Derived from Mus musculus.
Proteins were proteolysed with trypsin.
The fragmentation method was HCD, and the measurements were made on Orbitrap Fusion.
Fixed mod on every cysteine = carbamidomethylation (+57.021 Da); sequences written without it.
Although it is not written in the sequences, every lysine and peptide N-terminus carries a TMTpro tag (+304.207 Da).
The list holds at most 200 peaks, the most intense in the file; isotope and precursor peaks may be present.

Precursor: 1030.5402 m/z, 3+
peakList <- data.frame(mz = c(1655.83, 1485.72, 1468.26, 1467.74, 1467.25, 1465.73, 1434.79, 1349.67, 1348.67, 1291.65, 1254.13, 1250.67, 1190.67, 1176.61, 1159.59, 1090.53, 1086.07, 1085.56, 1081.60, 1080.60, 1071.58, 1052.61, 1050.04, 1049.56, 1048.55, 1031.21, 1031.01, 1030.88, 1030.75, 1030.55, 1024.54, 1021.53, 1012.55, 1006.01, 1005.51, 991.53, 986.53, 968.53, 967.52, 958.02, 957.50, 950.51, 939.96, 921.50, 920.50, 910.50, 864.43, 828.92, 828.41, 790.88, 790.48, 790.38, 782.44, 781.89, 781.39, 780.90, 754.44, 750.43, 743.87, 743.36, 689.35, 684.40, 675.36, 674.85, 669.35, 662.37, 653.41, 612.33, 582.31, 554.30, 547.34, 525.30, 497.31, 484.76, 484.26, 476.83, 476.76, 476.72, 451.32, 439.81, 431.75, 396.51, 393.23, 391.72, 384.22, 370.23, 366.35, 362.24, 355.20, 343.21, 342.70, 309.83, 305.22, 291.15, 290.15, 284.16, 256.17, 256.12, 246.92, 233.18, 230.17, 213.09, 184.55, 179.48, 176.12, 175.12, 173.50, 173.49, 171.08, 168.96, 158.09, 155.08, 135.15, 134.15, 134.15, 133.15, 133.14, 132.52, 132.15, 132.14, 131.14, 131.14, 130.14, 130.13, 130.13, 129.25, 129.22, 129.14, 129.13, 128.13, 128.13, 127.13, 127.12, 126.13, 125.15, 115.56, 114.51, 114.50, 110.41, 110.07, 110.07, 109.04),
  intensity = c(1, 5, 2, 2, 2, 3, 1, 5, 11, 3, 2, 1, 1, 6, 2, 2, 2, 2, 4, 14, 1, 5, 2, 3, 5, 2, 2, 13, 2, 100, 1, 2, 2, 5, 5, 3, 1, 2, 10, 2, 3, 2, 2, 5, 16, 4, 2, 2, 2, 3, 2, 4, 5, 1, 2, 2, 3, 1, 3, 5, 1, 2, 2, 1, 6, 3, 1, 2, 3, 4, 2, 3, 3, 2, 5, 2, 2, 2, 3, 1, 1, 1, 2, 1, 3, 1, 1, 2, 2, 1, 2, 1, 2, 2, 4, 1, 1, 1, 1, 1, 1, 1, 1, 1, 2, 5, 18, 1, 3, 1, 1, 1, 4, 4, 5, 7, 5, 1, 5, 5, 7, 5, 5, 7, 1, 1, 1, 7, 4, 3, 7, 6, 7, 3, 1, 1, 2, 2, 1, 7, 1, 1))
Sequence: GYSGLQGLP(ox)GLAGLHGDQGAP(ox)GPVGPAGPR (0.70) / another sequence or form (0.30)
Neutral mass: 3088.599 Da
Peak identities:
immonium H: 110.07
reporter: 126.13
reporter: 127.12
reporter: 127.13
reporter: 128.13
reporter: 128.13
reporter: 129.13
reporter: 129.14
reporter: 130.13
reporter: 130.13
reporter: 130.14
reporter: 131.14
reporter: 131.14
reporter: 132.14
reporter: 132.15
reporter: 133.14
reporter: 133.15
reporter: 134.15
reporter: 134.15
reporter: 135.15
internal-GP: 155.08
y1-17: 158.09
internal-P(ox)G: 171.08
y1: 175.12
internal-GLP(ox): 284.16
whole tag: 305.22
internal-P(ox)GLA: 355.20
b1: 362.24
a2: 497.31
b2: 525.30
y6: 554.30
b3: 612.33
b4: 669.35
y16(2+): 743.36
y16(2+) 13C: 743.87
y8: 750.43
a5: 754.44
b5: 782.44
y18(2+): 828.41
y18(2+) 13C: 828.92
b6: 910.50
y10: 920.50
y10 13C: 921.50
b17(2+): 957.50
b7: 967.52
y11: 991.53
y22(2+): 1005.51
y22(2+) 13C: 1006.01
b18(2+): 1021.53
precursor-18(3+): 1024.54
y12: 1048.55
y12 13C: 1049.56
b19(2+): 1050.04
a8: 1052.61
b8: 1080.60
b8 13C: 1081.60
b20(2+): 1085.56
y13-17: 1159.59
y13: 1176.61
b10: 1250.67
y15: 1348.67
y15 13C: 1349.67
b12: 1434.79
y16: 1485.72
y18: 1655.83